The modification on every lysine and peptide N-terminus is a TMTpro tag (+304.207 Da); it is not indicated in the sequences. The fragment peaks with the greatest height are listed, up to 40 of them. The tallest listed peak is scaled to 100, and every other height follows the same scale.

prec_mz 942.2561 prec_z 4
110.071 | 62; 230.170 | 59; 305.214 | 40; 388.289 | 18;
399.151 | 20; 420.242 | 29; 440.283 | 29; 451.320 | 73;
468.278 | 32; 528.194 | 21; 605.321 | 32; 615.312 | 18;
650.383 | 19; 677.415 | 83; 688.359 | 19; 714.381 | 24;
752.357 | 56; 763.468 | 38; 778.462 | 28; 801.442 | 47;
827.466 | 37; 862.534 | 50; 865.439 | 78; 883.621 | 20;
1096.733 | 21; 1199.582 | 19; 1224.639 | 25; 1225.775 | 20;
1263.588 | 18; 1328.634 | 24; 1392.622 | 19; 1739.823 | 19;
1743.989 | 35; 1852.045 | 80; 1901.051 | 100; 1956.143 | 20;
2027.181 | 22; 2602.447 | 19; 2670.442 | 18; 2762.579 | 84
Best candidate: DGQM[Oxidation]LPGEDEPLHALVTANTMENVKK
ID confidence: 99%
Runners-up: none in contention
PTMs: oxidation on M4 | Chemical formula: C144[13C]21H272N36[15N]6O52S2 | Calculated monoisotopic mass: 3764.9899 Da | Precursor error: +1.4 ppm | Explained intensity: 48% | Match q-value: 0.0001 | Species: Mus musculus
Peaks accounted for:
110.071  Imm-H
305.214  cleaved tag
399.151  internal PGED
420.242  b1
451.320  y1
528.194  internal PGEDE
605.321  b3
688.359  b4-CH4SO
752.357  b4
801.442  b5-CH4SO
865.439  b5
883.621  y2
1096.733  y4
1199.582  b9-CH4SO
1225.775  y5
1263.588  b9
1328.634  b10-CH4SO
1392.622  b10
1739.823  b13
1743.989  y10
1956.143  y12
2027.181  y13

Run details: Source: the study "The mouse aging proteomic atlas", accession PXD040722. Sample: Mus musculus. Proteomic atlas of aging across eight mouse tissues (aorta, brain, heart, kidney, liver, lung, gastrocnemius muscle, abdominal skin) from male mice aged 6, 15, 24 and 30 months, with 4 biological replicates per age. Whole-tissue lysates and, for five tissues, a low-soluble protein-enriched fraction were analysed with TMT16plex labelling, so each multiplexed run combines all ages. Digestion of the proteins employed trypsin. The experiment used Orbitrap Fusion Lumos as its mass spectrometer.